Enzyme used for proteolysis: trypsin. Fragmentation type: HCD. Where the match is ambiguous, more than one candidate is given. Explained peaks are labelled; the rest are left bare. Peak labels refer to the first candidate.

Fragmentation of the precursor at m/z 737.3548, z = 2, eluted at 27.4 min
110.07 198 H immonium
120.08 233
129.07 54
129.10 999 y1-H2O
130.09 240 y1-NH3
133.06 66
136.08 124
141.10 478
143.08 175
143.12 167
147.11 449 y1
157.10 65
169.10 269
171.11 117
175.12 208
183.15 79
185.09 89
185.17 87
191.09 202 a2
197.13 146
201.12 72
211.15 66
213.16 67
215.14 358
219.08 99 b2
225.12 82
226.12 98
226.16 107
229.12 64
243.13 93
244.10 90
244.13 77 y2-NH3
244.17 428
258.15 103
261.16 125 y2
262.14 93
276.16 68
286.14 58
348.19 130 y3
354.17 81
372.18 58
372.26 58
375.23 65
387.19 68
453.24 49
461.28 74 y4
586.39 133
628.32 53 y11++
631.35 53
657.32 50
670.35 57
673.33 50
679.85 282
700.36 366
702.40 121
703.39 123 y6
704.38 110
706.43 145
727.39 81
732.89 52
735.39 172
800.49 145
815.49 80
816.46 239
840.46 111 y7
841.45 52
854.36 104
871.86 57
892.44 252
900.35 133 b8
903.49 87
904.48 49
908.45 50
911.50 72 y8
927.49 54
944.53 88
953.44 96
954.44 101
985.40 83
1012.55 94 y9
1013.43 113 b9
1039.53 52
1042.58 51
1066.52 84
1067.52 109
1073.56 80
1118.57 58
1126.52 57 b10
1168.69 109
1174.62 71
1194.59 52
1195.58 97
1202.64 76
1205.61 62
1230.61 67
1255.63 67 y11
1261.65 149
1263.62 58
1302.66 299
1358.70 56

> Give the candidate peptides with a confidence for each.
SMDQTAHEILSNK, firm, 99%
Likely interfering peptide: IPSTEEIADRVNK, 2+, precursor 736.39. Ions: b2 211.15, b6 657.32, y6 702.40, y8 944.53, y9 1073.56, y10 1174.62, y11 1261.65, y12 1358.70